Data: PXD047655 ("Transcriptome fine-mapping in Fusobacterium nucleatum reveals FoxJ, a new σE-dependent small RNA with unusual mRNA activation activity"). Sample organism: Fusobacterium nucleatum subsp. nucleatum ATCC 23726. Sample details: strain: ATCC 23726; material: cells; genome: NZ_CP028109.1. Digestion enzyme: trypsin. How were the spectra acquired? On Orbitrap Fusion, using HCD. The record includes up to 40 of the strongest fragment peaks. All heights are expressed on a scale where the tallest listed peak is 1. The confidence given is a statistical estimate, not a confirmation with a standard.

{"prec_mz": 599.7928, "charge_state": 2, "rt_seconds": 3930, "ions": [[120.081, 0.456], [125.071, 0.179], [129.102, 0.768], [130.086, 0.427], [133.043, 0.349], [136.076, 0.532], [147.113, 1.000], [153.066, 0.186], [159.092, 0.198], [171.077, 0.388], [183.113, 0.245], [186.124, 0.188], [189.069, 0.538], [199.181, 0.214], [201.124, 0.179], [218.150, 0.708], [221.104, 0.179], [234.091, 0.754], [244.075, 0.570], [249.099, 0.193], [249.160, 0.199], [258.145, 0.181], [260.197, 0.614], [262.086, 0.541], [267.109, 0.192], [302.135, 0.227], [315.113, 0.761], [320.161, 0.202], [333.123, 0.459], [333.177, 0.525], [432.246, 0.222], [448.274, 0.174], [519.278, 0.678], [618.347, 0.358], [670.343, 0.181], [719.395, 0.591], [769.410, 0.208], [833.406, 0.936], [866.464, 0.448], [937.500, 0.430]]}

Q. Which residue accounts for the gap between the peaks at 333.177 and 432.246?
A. Delta = 99.069; match: valine (V) (residue mass 99.068).

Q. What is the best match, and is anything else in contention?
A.
  C[Carbamidomethyl]TAFTVSVDAK (very strong, 99%)

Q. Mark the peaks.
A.
120.081  imm F
129.102  y1-H2O
130.086  y1-NH3
133.043  a1
147.113  y1
201.124  y2-NH3
218.150  y2
234.091  a2
244.075  b2-H2O
262.086  b2
302.135  SVD internal
315.113  b3-H2O
320.161  TAF internal
333.123  b3
333.177  y3
432.246  y4
519.278  y5
618.347  y6
719.395  y7
866.464  y8
937.500  y9

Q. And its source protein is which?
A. Riboflavin biosynthesis protein RibBA (ribA, D5RAX5), residues 81 to 91.

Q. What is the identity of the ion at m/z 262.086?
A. For m/z 262.086, the assignment is b2: the first 2 residues (CT), charge 1+.

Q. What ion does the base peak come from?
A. That peak, m/z 147.113, is y1: the last residue (K), charge 1+.

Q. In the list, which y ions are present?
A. y1, y2, y3, y4, y5, y6, y7, y8 and y9.